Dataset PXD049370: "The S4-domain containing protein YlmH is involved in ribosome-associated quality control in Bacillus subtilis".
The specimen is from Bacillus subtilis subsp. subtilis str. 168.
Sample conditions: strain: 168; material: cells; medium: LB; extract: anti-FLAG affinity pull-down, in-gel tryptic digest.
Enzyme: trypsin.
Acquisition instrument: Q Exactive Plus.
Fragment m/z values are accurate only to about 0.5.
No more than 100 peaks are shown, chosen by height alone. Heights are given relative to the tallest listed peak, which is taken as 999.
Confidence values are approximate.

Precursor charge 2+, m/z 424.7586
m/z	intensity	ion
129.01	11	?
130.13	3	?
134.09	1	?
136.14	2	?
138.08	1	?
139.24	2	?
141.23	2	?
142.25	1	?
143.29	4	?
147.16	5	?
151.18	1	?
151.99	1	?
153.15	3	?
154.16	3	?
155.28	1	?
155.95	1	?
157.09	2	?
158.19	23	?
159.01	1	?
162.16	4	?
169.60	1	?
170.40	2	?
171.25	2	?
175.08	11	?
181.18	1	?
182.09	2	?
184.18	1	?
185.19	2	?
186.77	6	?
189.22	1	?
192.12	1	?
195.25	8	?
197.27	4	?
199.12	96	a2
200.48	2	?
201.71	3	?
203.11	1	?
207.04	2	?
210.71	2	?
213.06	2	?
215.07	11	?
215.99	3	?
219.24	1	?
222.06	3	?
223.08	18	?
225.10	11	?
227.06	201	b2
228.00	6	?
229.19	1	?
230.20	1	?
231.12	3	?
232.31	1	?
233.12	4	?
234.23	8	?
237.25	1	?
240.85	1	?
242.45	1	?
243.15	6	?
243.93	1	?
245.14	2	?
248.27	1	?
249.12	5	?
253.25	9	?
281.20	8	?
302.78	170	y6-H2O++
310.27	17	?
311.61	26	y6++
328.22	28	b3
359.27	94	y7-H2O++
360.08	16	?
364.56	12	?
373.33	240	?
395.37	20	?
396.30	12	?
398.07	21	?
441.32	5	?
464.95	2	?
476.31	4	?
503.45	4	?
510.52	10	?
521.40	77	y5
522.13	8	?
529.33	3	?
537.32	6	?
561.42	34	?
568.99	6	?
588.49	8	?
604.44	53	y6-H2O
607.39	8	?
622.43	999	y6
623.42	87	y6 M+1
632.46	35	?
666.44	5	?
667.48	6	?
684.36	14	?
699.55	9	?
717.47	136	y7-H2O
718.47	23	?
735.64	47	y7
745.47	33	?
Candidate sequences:
  ILTLSSSK | 90%
Modifications: none
Formula: C37H69N9O13
Error: +1.4 ppm
Explained intensity: 72%
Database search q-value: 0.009
Protein match: Minor teichoic acid biosynthesis protein GgaB (ggaB, P46918)
Residues: 597-604
Precursor neutral mass: 847.503 Da